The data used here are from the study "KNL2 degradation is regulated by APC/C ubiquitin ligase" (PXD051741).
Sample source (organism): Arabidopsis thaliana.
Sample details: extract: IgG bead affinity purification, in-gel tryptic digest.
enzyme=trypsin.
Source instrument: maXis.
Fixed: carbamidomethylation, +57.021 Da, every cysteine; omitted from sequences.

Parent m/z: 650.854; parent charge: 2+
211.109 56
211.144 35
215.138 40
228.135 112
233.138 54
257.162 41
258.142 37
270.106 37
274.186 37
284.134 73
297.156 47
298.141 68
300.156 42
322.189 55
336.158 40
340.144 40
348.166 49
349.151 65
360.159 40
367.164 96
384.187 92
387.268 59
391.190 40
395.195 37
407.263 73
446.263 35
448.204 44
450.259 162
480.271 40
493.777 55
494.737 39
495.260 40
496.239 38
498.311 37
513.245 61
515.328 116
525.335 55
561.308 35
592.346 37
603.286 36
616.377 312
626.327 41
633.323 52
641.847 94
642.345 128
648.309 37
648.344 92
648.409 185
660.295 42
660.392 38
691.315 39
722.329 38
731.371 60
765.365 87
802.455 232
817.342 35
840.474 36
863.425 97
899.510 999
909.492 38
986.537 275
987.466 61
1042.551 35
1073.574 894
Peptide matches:
- QVSSPWTQIVR	firm
Modified residues: none; Monoisotopic mass: 1299.6935 Da; Matched intensity: 63%; Bonds covered: 8 of 10; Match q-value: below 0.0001; Measured neutral mass: 1299.693 Da
Peak assignments: b2-NH3 211.11, b2 228.14, y2-NH3 257.16, y2 274.19, b3-H2O 297.16, b3-NH3 298.14, b4-H2O 384.19, y3 387.27, y7^2 450.26, y8^2 493.78, PWTQ internal 513.25, y4 515.33, y5 616.38, PWTQI internal 626.33, precursor-H2O^2 641.85, precursor-NH3^2 642.35, y6 802.46, y7 899.51, y8 986.54, y9 1073.57